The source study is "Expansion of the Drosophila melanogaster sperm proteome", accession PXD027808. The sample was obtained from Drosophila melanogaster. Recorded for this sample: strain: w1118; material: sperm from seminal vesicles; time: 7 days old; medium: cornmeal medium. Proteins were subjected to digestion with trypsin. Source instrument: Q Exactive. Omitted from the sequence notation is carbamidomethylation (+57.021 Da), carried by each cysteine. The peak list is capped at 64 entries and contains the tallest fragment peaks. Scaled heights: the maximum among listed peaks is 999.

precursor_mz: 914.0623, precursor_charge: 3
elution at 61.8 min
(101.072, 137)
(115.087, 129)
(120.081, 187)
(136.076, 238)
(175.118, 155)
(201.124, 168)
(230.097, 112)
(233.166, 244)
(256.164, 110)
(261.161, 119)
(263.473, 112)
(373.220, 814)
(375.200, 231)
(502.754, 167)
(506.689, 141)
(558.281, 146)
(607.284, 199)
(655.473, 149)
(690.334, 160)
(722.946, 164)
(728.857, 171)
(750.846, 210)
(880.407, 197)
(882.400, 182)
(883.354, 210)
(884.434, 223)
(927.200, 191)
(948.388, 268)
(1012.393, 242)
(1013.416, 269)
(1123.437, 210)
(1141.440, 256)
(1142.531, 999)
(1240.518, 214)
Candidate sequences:
#1 LFNISGHVCNPCTVEEEM(ox)SM(ox)PTR 0.90
Explained intensity: 60%
Backbone bonds with an ion: 10 of 22
Precursor neutral mass: 2739.165 Da
Residues whose order the peaks leave open: L1-F2, I4-N10, P11-T13, E17-M18, S19-M20, P21-T22
Peak identities: b10 at 1142.531, y3 at 373.220, y9 at 1141.440, a2 at 233.166, y8 at 1012.393, b3 at 375.200, y10 at 1240.518, y7 at 883.354, y9-H2O at 1123.437, b13++ at 750.846, y5 at 607.284, imm(F) at 120.081, internal IS at 201.124, y1 at 175.118, b5-NH3 at 558.281, b2 at 261.161